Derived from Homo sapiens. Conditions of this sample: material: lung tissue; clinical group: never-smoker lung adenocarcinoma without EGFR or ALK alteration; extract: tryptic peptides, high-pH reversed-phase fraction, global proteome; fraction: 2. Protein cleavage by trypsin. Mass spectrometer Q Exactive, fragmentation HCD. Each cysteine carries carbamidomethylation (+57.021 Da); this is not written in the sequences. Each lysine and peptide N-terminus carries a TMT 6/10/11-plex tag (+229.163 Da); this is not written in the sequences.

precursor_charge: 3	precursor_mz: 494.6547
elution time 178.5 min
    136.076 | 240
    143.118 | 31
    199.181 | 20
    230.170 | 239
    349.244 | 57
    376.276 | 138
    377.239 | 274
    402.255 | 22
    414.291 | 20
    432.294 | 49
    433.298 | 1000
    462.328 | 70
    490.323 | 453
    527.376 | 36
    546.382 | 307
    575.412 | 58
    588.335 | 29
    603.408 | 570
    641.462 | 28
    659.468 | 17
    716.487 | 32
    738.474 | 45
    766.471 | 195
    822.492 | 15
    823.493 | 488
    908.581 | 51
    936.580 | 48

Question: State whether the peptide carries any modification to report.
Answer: Nope.

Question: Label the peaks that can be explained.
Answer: 136.076 [immonium Y], 230.170 [intact tag], 349.244 [a1], 376.276 [y1], 377.239 [b1], 433.298 [y2], 462.328 [a2], 490.323 [b2], 546.382 [y3], 575.412 [a3], 603.408 [b3], 659.468 [y4], 716.487 [y5], 738.474 [a4], 766.471 [b4], 823.493 [b5], 908.581 [a6], 936.580 [b6]

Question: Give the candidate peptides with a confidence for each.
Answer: FLLYGLLGK
Probability: 0.99

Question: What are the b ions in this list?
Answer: b1, b2, b3, b4, b5 and b6.

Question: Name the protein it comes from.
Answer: Tenascin-X (TNXB, P22105), residues 1739 to 1747.